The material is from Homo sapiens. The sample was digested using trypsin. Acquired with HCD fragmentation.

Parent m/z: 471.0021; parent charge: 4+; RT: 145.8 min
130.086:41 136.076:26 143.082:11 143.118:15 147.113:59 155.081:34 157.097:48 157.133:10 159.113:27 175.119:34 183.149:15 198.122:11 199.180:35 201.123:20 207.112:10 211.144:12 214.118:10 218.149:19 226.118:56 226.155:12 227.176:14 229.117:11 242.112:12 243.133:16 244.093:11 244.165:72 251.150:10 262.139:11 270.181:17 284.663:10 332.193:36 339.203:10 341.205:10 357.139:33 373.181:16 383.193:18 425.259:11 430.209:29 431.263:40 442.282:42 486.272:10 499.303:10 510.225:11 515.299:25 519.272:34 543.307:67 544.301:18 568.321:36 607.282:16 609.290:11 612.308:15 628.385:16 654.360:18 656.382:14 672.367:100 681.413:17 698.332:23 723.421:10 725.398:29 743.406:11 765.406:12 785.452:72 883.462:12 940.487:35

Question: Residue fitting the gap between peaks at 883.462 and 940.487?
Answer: The gap comes to 57.025. The residue that fits is glycine (G), residue mass 57.021.

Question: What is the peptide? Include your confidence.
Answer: LPQFGISTPGSDLHVNAK, 99%

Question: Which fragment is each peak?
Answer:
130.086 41 y1-17
136.076 26 ?
143.082 11 ?
143.118 15 ?
147.113 59 y1
155.081 34 ?
157.097 48 ?
157.133 10 ?
159.113 27 ?
175.119 34 ?
183.149 15 a2
198.122 11 ?
199.180 35 ?
201.123 20 y2-17
207.112 10 ?
211.144 12 b2
214.118 10 ?
218.149 19 y2
226.118 56 ?
226.155 12 ?
227.176 14 ?
229.117 11 ?
242.112 12 internal PGS
243.133 16 ?
244.093 11 ?
244.165 72 ?
251.150 10 ?
262.139 11 ?
270.181 17 ?
284.663 10 y5^2+
332.193 36 y3
339.203 10 b3
341.205 10 y6^2+
357.139 33 internal PGSD
373.181 16 ?
383.193 18 ?
425.259 11 ?
430.209 29 internal PQFG
431.263 40 y4
442.282 42 ?
486.272 10 b4
499.303 10 ?
510.225 11 ?
515.299 25 ?
519.272 34 y10^2+
543.307 67 ?
544.301 18 ?
568.321 36 y5
607.282 16 internal PGSDLH
609.290 11 ?
612.308 15 ?
628.385 16 a6
654.360 18 ?
656.382 14 b6
672.367 100 ?
681.413 17 y6
698.332 23 ?
723.421 10 ?
725.398 29 b7-18
743.406 11 b7
765.406 12 ?
785.452 72 ?
883.462 12 y8
940.487 35 y9